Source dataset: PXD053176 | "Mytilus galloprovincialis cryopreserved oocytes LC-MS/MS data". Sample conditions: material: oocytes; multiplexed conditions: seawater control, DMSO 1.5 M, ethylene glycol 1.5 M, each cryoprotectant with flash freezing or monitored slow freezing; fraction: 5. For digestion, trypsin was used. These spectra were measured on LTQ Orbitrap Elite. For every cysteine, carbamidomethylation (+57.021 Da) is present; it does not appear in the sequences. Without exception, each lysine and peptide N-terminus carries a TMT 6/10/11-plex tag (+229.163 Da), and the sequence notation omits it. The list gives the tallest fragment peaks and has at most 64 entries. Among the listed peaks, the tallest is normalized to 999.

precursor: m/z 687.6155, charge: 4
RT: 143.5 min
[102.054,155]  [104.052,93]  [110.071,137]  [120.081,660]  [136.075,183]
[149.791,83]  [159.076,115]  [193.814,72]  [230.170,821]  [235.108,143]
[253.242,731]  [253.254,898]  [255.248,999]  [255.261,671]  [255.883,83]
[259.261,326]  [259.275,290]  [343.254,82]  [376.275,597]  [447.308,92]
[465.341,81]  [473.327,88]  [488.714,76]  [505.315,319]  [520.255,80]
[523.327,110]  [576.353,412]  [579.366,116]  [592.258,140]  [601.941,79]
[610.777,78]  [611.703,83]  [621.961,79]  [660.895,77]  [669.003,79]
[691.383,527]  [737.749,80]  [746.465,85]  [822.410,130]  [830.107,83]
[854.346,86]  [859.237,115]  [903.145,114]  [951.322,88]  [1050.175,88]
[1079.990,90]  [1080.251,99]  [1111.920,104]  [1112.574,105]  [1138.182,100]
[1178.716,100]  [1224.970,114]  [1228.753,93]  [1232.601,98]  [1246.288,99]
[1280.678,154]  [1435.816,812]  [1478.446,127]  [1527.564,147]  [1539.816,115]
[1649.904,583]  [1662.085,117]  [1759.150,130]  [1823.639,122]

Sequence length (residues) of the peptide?
Length: 17 residues.

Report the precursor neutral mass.
2746.433 Da, from (m/z − 1.00728) × 4.

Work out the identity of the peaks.
y1 (376.275), y2 (505.315), y3 (576.353), y4 (691.383), y5 (822.410), b1 (343.254), b6^2 (579.366), b7^2 (660.895), b8 (1435.816), b10 (1649.904), E immonium (102.054), M immonium (104.052), F immonium (120.081), Y immonium (136.075), intact tag (230.170)

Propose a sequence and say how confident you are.
INKETLYDVDFEMDAEK (99%)

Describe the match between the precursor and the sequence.
theoretical_mz=687.6159; error=-0.5 ppm.

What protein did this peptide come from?
VWFD domain-containing protein (MGAL_10B086551, A0A8B6HLW0), residues 152 to 168.

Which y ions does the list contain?
y1, y2, y3, y4 and y5.